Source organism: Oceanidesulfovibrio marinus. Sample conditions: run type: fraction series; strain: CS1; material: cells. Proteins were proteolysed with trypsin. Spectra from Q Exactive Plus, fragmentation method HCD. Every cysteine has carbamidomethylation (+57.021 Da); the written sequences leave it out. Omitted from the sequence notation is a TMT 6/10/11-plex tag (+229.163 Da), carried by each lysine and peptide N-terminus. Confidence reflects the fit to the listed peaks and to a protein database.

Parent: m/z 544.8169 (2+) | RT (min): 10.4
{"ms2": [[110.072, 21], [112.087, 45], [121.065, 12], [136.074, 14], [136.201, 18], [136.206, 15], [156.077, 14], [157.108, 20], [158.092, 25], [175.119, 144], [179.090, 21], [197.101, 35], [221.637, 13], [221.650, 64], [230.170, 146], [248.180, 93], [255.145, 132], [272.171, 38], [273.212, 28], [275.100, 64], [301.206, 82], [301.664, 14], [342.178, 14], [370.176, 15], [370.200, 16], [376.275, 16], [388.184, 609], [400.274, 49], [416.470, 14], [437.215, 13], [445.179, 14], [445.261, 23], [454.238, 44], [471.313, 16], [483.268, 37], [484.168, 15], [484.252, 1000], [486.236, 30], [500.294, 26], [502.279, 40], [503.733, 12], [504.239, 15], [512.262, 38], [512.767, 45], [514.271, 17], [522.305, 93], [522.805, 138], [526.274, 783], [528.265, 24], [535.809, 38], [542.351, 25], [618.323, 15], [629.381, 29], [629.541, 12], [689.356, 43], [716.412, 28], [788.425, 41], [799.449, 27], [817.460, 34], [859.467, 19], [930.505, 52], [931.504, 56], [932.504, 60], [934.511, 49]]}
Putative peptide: AVAASSTPR
Match confidence: 0.99
Next best: none in contention
Modified residues: only the fixed ones
Molecular formula: C43[13C]4H82N13[15N]O15
Explained intensity: 21%
Cleavages seen: 8 of 8
Observed mass: 1087.619 Da
Order not fixed by the main ion series: none
Peak labels:
| m/z | ion |
|---|---|
| 112.087 | immonium R-NH3 |
| 157.108 | y1-H2O |
| 158.092 | y1-NH3 |
| 175.119 | y1 |
| 230.170 | whole tag |
| 255.145 | y2-NH3 |
| 272.171 | y2 |
| 273.212 | a1 |
| 301.206 | b1 |
| 400.274 | b2 |
| 471.313 | b3 |
| 535.809 | prec-H2O(2+) |
| 542.351 | b4 |
| 618.323 | y6 |
| 629.381 | b5 |
| 689.356 | y7 |
| 716.412 | b6 |
| 788.425 | y8 |
| 799.449 | b7-H2O |
| 817.460 | b7 |